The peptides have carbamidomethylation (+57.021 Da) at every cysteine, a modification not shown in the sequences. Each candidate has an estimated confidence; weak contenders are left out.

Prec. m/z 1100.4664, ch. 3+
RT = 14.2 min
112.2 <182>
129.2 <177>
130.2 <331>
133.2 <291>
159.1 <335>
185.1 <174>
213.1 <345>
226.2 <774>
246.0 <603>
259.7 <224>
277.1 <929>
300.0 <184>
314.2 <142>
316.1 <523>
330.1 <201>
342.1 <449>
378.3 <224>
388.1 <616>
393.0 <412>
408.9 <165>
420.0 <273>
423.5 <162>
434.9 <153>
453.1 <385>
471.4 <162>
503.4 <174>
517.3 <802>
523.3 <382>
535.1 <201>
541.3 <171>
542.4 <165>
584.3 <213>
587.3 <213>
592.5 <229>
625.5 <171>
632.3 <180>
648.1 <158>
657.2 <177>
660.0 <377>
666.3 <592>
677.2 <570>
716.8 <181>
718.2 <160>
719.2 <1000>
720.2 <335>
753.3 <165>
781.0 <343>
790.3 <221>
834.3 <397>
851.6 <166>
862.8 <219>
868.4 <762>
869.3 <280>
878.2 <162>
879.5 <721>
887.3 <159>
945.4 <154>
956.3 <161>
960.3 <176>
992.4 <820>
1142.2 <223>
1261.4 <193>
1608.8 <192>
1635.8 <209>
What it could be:
#1 EEM[Oxidation]EMDPKPDLDSDSWCLLGTDSCRPSL (confidence 90%)
Molecular formula: C135H211N35O53S4
Stretches of unproven order: M3-E4, M5-D6, K8-S15, W16-L19, G20-T21, C24-R25, P26-L28
Annotation:
m/z 316.1: y3
m/z 632.3: y5
m/z 719.2: y6
m/z 834.3: y7
m/z 992.4: y9
m/z 130.2: b2^2
m/z 535.1: b4
m/z 781.0: b6
m/z 878.2: b7
m/z 868.4: b15^2
m/z 388.1: b3-H2O
m/z 648.1: b5-H2O
m/z 666.3: b5 or b11^2
m/z 159.1: imm(W)
m/z 720.2: y6 M+1

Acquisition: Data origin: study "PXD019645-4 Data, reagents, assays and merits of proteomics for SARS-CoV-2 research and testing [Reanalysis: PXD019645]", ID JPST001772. Spectral libraries for DIA and PRM assays of viral proteins were also generated. Cell lysates digested, fractionated, analysed by LC-MS/MS on an Orbitrap Fusion Lumos. Digested with trypsin. MS instrument: Orbitrap Fusion Lumos. Fragment masses are of low resolution, good to about 0.5 m/z.